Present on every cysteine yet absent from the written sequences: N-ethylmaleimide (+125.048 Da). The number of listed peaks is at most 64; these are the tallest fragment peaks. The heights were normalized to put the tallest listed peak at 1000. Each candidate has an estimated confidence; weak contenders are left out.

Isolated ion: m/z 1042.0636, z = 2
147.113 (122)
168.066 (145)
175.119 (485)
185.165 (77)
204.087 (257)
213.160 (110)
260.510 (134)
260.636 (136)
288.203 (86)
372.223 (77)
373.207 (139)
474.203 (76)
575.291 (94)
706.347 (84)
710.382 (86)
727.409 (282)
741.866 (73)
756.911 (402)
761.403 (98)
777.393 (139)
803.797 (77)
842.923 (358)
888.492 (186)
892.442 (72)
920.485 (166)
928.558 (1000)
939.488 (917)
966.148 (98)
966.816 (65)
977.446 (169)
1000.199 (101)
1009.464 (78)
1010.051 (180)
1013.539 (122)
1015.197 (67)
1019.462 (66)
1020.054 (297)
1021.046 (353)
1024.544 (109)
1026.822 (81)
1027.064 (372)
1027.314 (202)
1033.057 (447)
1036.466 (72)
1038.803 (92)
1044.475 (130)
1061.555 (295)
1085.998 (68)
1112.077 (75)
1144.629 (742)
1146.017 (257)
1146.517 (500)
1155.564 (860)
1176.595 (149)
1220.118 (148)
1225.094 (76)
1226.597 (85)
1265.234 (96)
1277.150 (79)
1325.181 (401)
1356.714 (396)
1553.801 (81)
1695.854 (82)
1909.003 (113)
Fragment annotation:
| m/z | ion |
|---|---|
| 175.119 | y1 +R |
| 288.203 | y2 +L |
| 928.558 | y9 |
| 1144.629 | y11 +TD |
| 1356.714 | y13 +PD |
| 756.911 | y14²⁺ +R |
| 213.160 | b2 +LV |
| 727.409 | b7 |
| 939.488 | b9 +PD |
| 1155.564 | b11 +TD |
| 1226.597 | b12 +A |
| 706.347 | b14²⁺ +GQ |
| 1909.003 | b19 |
| 372.223 | y3-NH3 |
| 1695.854 | y16-NH3 |
| 710.382 | b7-NH3 |
| 185.165 | a2 |
| 1033.057 | p-H2O²⁺ |
Possible peptides:
1. LVASAERPDTDAGQVLATLR 90%
Modified residues: none | Formula: C88H151N27O31 | Monoisotopic mass: 2082.1069 Da | Error: +2.7 ppm | Backbone bonds with an ion: 9 of 19 | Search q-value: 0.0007 | Measured neutral mass: 2082.113 Da | Order taken from the database: L1-V2, A3-E6, P8-D9, T10-D11, G13-Q14, V15-T18

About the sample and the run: Material from Drosophila melanogaster was analysed. Conditions of this sample: strain: S2R+; material: cells; genotype: control knockdown (lacZ dsRNA). The peptides result from digestion with trypsin. For these measurements the instrument was Q Exactive Plus and fragmentation was done by HCD.